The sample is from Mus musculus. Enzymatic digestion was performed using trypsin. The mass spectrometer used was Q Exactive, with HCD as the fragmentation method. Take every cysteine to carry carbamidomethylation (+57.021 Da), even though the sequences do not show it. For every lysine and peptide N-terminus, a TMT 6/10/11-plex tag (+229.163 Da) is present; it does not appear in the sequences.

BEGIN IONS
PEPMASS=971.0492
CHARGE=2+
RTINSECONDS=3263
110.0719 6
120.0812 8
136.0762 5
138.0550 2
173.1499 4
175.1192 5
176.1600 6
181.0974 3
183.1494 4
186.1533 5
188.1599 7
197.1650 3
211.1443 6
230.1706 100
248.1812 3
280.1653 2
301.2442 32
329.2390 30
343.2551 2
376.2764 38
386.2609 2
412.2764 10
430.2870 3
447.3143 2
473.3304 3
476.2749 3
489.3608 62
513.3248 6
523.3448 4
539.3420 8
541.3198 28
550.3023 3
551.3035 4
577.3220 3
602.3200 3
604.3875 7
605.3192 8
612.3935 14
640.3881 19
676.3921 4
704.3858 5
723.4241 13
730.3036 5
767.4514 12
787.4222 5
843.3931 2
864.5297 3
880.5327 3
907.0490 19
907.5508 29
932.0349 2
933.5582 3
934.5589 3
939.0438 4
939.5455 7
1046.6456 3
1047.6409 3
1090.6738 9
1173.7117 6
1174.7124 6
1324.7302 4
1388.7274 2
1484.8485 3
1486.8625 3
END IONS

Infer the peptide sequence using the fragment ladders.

The 2+ precursor at m/z 971.0492 corresponds to a neutral mass of 1940.084 Da.

y series from the C-terminal end, starting value H2O + H+ (19.018):
y1 376.2764: +357.2586 = K(+229.16)
y2 489.3608: +113.0844 = L/I
y3 604.3875: +115.0267 = D
y4 767.4514: +163.0639 = Y
y5 880.5327: +113.0813 = L/I
y7 1090.6738: +210.1411 = a mass that would fit L/I + P
Subtracting the last y ion from MH+: 850.42 = an unassigned stretch

b series, N-terminal residue first, counted from a proton (1.007):
b1 329.2390: +328.2317 = V with the terminal +229.16
b2 476.2749: +147.0359 = M(+15.99)
b3 605.3192: +129.0443 = E
b4 704.3858: +99.0666 = V

The complement of y 1090.6738 lies 147.04 from b 704.3858: M(+15.99)

Reading, N- to C-terminus: VM[Oxidation]EVM[Oxidation][210.1411 Da]LYDLK (unresolved stretches are given as masses). Read L as L or I.

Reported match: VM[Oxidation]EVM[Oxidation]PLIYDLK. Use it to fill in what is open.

PL accounts for the 210.1411 gap (calc. 210.137).
Its calculated mass is 1940.077 Da, and the precursor gives 1940.084.

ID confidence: very high, 99%
Interpreted peaks:
* 230.17 = cleaved tag
* 489.36 = y2
* 376.28 = y1
* 301.24 = a1
* 329.24 = b1
* 541.32 = b3-CH4SO
* 640.39 = b4-CH4SO
* 767.45 = y4
* 412.28 = b2-CH4SO
* 1090.67 = y7
* 605.32 = b3
* 604.39 = y3
* 939.55 = prec-CH4SO++ isotope
* 1174.71 = y8-CH4SO isotope
* 1173.71 = y8-CH4SO
* 136.08 = imm. Y
* 704.39 = b4
* 787.42 = b5-CH4SO
* 939.04 = prec-CH4SO++
* 676.39 = a4
* 476.27 = b2
* 577.32 = a3
* 602.32 = internal-PLIYD
* 880.53 = y5
* 1388.73 = b10-CH4SO